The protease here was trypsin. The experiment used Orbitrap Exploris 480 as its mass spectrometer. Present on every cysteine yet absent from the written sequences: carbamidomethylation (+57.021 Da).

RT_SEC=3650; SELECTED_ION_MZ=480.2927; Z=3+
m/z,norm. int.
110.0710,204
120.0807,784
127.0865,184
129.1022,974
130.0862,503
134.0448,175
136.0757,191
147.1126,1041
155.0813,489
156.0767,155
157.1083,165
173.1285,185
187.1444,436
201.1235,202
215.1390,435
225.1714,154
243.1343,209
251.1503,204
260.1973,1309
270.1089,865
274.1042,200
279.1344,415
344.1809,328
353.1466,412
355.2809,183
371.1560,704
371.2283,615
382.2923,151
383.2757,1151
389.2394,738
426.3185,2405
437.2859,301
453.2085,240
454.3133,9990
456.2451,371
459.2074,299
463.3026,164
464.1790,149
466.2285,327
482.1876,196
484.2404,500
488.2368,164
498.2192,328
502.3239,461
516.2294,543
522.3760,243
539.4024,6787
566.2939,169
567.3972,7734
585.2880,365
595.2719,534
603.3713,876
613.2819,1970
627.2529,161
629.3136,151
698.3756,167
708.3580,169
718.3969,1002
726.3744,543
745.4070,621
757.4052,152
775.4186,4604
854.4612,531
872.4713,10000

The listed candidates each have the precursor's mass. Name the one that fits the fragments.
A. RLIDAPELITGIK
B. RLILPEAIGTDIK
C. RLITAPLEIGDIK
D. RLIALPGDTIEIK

Choose D, RLIALPGDTIEIK.

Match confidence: 99%
Ions assigned:
872.4713,y8
454.3133,b4
567.3972,b5
539.4024,a5
775.4186,y7
426.3185,a4
613.2819,internal PGDTIE
260.1973,y2
383.2757,b3
147.1126,y1
718.3969,y6
129.1022,y1-18
603.3713,y5
270.1089,internal PGD
389.2394,y3
371.1560,internal PGDT
371.2283,y3-18
854.4612,y8-18
130.0862,y1-17
484.2404,internal PGDTI
155.0813,internal PG
502.3239,y4
187.1444,internal TI-28
215.1390,internal TI
344.1809,internal TIE
437.2859,b4-17
459.2074,internal DTIE
243.1343,internal IE
274.1042,internal GDT
127.0865,b2-17^2+
355.2809,a3
757.4052,y7-18